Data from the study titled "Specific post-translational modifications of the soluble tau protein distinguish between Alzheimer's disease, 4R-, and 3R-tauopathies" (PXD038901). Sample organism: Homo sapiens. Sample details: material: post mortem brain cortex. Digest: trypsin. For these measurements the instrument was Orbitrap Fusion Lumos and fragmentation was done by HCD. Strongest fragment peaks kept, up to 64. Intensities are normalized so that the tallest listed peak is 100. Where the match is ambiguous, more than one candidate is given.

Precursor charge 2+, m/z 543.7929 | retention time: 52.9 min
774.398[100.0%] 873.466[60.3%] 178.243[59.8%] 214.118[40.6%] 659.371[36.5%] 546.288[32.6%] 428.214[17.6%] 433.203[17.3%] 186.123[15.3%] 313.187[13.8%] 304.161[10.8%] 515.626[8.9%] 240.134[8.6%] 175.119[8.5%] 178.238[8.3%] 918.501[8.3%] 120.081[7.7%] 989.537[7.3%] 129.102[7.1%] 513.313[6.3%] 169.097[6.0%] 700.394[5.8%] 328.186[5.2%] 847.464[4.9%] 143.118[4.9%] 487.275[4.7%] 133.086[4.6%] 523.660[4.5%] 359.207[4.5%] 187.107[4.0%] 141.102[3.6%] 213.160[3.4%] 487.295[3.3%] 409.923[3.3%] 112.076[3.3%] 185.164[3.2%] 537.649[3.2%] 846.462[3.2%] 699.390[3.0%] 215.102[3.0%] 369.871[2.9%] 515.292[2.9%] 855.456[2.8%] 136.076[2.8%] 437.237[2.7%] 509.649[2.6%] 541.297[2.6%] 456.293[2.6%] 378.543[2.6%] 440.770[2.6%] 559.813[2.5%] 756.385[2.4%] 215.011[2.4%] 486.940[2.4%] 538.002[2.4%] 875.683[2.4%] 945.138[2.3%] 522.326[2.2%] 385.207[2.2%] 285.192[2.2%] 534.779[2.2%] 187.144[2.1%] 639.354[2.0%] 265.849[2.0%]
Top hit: [Carbamyl]-GIVDLIEER
ID confidence: 0.85
Formula: C46H79N13O17 | Share of listed intensity explained: 62% | Cleavages seen: 7 of 8 | Observed mass: 1085.571 Da
Assigned peaks: 175.119 (y1) | 185.164 (int. IV-CO) | 186.123 (a2) | 187.107 (int. VD-CO) | 213.160 (int. IV) | 214.118 (b2) | 215.102 (int. VD) | 285.192 (a3) | 304.161 (y2) | 313.187 (b3) | 328.186 (int. IVD) | 428.214 (b4) | 433.203 (y3) | 437.237 (y7^2) | 541.297 (b5) | 546.288 (y4) | 659.371 (y5) | 756.385 (y6-H2O) | 774.398 (y6) | 855.456 (y7-H2O) | 873.466 (y7)